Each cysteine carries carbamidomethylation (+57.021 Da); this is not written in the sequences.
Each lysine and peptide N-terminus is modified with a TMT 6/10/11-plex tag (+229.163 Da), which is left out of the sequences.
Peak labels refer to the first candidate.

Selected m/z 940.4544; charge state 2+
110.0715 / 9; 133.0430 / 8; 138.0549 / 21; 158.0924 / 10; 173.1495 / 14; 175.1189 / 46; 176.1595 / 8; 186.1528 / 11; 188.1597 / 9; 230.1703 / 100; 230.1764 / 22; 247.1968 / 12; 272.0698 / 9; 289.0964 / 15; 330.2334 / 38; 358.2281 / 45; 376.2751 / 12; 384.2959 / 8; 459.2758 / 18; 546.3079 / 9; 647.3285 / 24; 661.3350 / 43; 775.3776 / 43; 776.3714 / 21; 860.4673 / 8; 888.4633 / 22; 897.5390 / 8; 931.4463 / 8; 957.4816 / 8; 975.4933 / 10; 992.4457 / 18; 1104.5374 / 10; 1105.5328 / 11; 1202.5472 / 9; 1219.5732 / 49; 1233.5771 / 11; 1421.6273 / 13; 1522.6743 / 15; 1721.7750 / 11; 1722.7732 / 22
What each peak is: y1 175.1189, y5 647.3285, y6 776.3714, y8 992.4457, y9 1105.5328, y10 1219.5732, y12 1421.6273, y13 1522.6743, b1 358.2281, b2 459.2758, b3 546.3079, b4 661.3350, b5 775.3776, b6 888.4633, b7 975.4933, b8 1104.5374, b9 1233.5771, y1-NH3 158.0924, y10-NH3 1202.5472, b7-H2O 957.4816, a1 330.2334, a6 860.4673, precursor-H2O^2+ 931.4463, internal CQ 289.0964, immonium C(cam) 133.0430, tag ion 230.1703
Top candidate: QTSDNLSEECQLAR
Estimated confidence: 99%
Molecular formula: C72[13C]4H127N22[15N]O30S
Error: -0.1 ppm
Share of listed intensity explained: 78%
Bond coverage: 10 of 13
Taxon: Homo sapiens
Measured neutral mass: 1878.894 Da
Order not shown by the fragments: C10-A13

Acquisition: The sample is from Homo sapiens. The protease here was trypsin. The instrument was Q Exactive HF, and the fragmentation method was HCD.